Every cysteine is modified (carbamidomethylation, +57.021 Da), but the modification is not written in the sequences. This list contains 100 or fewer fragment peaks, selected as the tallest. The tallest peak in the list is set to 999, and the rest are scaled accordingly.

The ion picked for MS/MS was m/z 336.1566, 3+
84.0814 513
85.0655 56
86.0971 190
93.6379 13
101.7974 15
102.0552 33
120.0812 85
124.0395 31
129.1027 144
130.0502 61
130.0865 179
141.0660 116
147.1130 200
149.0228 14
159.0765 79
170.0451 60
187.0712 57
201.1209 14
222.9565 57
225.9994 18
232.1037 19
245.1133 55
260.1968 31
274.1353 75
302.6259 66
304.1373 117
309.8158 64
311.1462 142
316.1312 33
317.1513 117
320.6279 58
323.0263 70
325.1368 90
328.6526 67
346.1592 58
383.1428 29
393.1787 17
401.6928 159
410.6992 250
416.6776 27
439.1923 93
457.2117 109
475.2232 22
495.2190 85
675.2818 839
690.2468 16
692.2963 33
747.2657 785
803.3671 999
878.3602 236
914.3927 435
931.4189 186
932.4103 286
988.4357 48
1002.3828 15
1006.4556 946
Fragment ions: 147.1130: y1 +K; 260.1968: y2 +I; 410.6992: y6++; 274.1353: y6+++; 475.2232: y7++ +E; 317.1513: y7+++; 187.0712: b2 +GE; 747.2657: b6; 129.1027: y1-H2O; 130.0865: y1-NH3; 328.6526: y5-NH3++; 803.3671: y6-NH3; 401.6928: y6-H2O++; 931.4189: y7-H2O; 932.4103: y7-NH3; 316.1312: b3-H2O; 159.0765: a2; 1006.4556: precursor; 84.0814: Imm-K-NH3; 86.0971: Imm-L/I; 102.0552: Imm-E; 120.0812: Imm-F
Peptide matches:
1. GEFFIDIK with a calcium ion in place of two protons (+37.947 Da); the site is not settled, fairly high
Neutral mass: 1005.448 Da

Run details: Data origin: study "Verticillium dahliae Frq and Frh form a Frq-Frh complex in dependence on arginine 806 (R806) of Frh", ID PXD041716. Organism of origin: Verticillium dahliae JR2. Mycelia grown 2 days in simulated xylem medium in light; GFP-trap pull-down; chloroform-methanol extraction; trypsin digestion with RapiGest; StageTip cleanup; LC-MS/MS on Q Exactive HF (HCD); MaxQuant/Perseus label-free analysis. Experimental condition: strain: JR2; material: mycelium; medium: simulated xylem medium; time: 2 days; extract: GFP pull-down eluate. The protease used was trypsin. Which instrument? Q Exactive HF. Multiply charged fragments may be listed at their singly charged m/z, since the data were charge-deconvoluted.